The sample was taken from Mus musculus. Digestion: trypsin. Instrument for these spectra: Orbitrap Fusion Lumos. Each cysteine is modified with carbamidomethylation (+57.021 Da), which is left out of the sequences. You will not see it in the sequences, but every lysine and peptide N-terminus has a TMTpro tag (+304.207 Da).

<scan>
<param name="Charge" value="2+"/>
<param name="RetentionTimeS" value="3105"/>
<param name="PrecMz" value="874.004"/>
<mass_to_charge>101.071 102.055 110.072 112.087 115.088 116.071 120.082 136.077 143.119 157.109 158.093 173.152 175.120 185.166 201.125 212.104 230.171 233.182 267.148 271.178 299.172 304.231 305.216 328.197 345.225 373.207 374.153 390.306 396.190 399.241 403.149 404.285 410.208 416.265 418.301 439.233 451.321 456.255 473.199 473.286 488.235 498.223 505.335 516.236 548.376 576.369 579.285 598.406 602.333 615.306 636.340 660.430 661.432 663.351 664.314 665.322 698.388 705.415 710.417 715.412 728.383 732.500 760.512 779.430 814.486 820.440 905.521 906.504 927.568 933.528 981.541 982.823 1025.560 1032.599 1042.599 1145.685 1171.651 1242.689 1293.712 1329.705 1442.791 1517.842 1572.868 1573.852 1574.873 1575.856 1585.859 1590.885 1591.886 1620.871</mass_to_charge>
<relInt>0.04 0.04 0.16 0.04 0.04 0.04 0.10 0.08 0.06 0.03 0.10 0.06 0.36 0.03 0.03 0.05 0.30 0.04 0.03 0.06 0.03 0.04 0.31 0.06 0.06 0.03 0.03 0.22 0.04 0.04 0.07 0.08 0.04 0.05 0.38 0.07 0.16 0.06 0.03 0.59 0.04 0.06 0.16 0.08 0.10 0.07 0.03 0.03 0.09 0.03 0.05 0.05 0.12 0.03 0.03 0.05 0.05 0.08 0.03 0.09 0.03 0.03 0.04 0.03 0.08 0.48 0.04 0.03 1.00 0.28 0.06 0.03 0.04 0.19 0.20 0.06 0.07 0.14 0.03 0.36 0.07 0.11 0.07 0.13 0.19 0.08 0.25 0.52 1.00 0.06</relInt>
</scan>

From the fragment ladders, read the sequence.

Precursor (2+) at m/z 874.004: neutral mass 1745.993 Da.

y series, C-terminal residue first, counted from water plus a proton (19.018):
y1 175.120: +156.102 = R
y3 345.225: +170.105 = tentatively A + V, or G + L/I, order unknown
y4 416.265: +71.040 = A
y5 473.286: +57.021 = G
y6 602.333: +129.047 = E
y7 715.412: +113.079 = L/I
y8 814.486: +99.074 = V
y9 927.568: +113.082 = L/I
y10 1042.599: +115.031 = D
y11 1171.651: +129.052 = E
y12 1242.689: +71.038 = A
y13 1329.705: +87.016 = S
Delta mass, final y ion to intact peptide (MH+): 417.30 = L/I with the terminal +304.21

Series: b; read from: N-terminus; start: a proton (1.007):
b1 418.301: +417.294 = L/I with the terminal +304.21
b2 505.335: +87.034 = S
b3 576.369: +71.034 = A
b4 705.415: +129.046 = E
b5 820.440: +115.025 = D
b6 933.528: +113.088 = L/I
b7 1032.599: +99.071 = V
b8 1145.685: +113.086 = L/I

Putting the steps together: LSAEDLVLEGA[170.105]R. This is not a full sequence. L stands for leucine or isoleucine, which have the same mass.

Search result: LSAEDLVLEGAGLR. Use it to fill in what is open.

GL weighs 170.106, for the gap of 170.105.
Its calculated mass is 1745.985 Da, and the precursor gives 1745.993.

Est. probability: 0.99
Peaks accounted for: 102.055 = imm E | 112.087 = imm R-17 | 157.109 = y_1-18 | 158.093 = y_1-17 | 175.120 = y_1 | 271.178 = y_2-17 | 299.172 = int(GAGL) | 305.216 = intact tag | 328.197 = y_3-17 | 345.225 = y_3 | 390.306 = a_1 | 399.241 = y_4-17 | 403.149 = int(SAED) | 416.265 = y_4 | 418.301 = b_1 | 456.255 = y_5-17 | 473.286 = y_5 | 505.335 = b_2 | 548.376 = a_3 | 576.369 = b_3 | 602.333 = y_6 | 698.388 = y_7-17 | 705.415 = b_4 | 715.412 = y_7 | 814.486 = y_8 | 820.440 = b_5 | 927.568 = y_9 | 933.528 = b_6 | 1025.560 = y_10-17 | 1032.599 = b_7 | 1042.599 = y_10 | 1145.685 = b_8 | 1171.651 = y_11 | 1242.689 = y_12 | 1329.705 = y_13 | 1572.868 = b_13